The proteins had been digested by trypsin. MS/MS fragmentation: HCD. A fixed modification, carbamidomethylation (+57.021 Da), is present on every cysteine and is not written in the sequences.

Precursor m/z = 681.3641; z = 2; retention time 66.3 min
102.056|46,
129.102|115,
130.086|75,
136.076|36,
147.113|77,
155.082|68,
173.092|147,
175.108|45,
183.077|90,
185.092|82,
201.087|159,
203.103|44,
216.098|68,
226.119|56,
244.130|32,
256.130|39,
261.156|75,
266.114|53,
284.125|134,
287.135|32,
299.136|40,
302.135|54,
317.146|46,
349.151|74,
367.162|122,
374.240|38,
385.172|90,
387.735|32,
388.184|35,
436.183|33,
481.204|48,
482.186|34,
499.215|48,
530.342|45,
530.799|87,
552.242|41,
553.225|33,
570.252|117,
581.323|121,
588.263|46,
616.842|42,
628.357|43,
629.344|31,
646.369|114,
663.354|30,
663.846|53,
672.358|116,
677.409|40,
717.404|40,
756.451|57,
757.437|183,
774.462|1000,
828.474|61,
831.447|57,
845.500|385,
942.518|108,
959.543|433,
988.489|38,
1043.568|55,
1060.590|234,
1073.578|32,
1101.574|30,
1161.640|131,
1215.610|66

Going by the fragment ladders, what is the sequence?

The precursor at m/z 681.3641 with charge 2+ has a neutral mass of 1360.714 Da.

y series | from C-terminus | start H2O + H+ (19.018):
y1 147.113: +128.095 = K
y2 261.156: +114.043 = N
y3 374.240: +113.084 = L/I
y4 530.342: +156.102 = R
y5 677.409: +147.067 = F
y6 774.462: +97.053 = P
y7 845.500: +71.038 = A
y8 959.543: +114.043 = N
y9 1060.590: +101.047 = T
y10 1161.640: +101.050 = T
Delta mass, final y ion to intact peptide (MH+): 200.08 = a gap that may be A + E (this step gives no order)

With a proton (1.007) as the starting point, the b ladder from the N-terminus reads:
b2 201.087: +200.080 = a gap that may be A + E (this step gives no order)
b3 302.135: +101.048 = T
b? 588.263: +286.128 = residues left unassigned
b? 988.489: +400.226 = residues left unassigned
b? 1101.574: +113.085 = L/I
b? 1215.610: +114.036 = N
Last b ion to MH+ minus water: 128.10 = K

What the steps support is <gap 200.080>TTNAPFRLNK; they leave the rest open. Each L may be isoleucine.

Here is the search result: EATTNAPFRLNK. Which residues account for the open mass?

EA weighs 200.080, for the gap of 200.080.
Peptide mass: 1360.710 Da (calculated).

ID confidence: 99%
Peak labels: a1+ at 102.06 | y1-H2O+ at 129.10 | y1-NH3+ at 130.09 | y1+ at 147.11 | a2+ at 173.09 | int(TT-CO) at 175.11 | b2-H2O+ at 183.08 | int(TT-H2O) at 185.09 | b2+ at 201.09 | int(TT) at 203.10 | int(TN) at 216.10 | y2-NH3+ at 244.13 | y2+ at 261.16 | b3-H2O+ at 284.13 | int(TNA) at 287.14 | int(TTN-H2O) at 299.14 | b3+ at 302.14 | int(TTN) at 317.15 | y3+ at 374.24 | b4-H2O+ at 385.17 | y6++ at 387.74 | int(ATTN) at 388.18 | b5-H2O+ at 499.22 | y4+ at 530.34 | y9++ at 530.80 | b6-H2O+ at 570.25 | y10++ at 581.32 | b6+ at 588.26 | y11++ at 616.84 | int(PFRLN) at 628.36 | precursor-H2O++ at 672.36 | y5+ at 677.41 | y6-NH3+ at 757.44 | y6+ at 774.46 | y7-NH3+ at 828.47 | y7+ at 845.50 | y8-NH3+ at 942.52 | y8+ at 959.54 | b9+ at 988.49 | y9-NH3+ at 1043.57 | y9+ at 1060.59 | a10+ at 1073.58 | b10+ at 1101.57 | y10+ at 1161.64 | b11+ at 1215.61